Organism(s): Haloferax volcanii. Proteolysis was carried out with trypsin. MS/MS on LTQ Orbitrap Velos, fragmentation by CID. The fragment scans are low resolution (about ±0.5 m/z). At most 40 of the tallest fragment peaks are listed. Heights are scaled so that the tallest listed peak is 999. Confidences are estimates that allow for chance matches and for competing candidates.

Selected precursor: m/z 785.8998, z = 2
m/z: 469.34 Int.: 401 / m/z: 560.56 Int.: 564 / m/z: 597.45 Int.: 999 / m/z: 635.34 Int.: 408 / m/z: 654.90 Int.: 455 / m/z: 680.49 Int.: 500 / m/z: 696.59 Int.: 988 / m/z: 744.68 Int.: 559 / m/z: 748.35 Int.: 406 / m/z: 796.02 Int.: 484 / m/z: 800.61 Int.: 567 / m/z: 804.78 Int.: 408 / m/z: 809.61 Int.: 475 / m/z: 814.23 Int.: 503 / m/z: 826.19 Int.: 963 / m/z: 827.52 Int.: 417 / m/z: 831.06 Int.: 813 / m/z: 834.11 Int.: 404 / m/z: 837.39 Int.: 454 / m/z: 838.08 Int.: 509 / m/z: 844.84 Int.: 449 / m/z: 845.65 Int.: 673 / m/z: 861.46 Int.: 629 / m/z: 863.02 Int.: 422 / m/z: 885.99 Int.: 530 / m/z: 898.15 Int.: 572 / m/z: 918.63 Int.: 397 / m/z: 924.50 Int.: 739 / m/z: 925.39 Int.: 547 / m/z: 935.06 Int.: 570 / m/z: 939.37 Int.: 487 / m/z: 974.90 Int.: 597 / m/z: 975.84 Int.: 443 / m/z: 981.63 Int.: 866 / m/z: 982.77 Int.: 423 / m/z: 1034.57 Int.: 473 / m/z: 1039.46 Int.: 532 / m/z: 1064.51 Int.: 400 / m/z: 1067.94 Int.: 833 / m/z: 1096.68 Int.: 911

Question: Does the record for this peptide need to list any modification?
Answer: No modification to report.

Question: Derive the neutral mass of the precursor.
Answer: With 1.00728 as the proton mass, (m/z − 1.00728) × 2 = 1569.785 Da.

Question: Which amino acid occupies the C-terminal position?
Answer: That is arginine (R).

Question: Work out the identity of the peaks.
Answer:
469.34: y3
597.45: y5
696.59: y6
809.61: y7
924.50: y8
981.63: y9
1096.68: y10
925.39: y8 13C
982.77: y9 13C

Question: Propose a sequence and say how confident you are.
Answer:
1) VYIVDGDIVGAMYR, probability 99%

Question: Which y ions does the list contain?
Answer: y3, y5, y6, y7, y8, y9 and y10.

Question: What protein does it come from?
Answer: 30S ribosomal protein S6--L-glutamate ligase (FQA18_10500, A0A6C0UXF4), residues 188 to 201 (not unique: other genes encoding it, 1).

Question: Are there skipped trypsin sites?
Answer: No.

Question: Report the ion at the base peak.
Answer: m/z 597.45 is y5: the last 5 residues (GAMYR), charge 1+.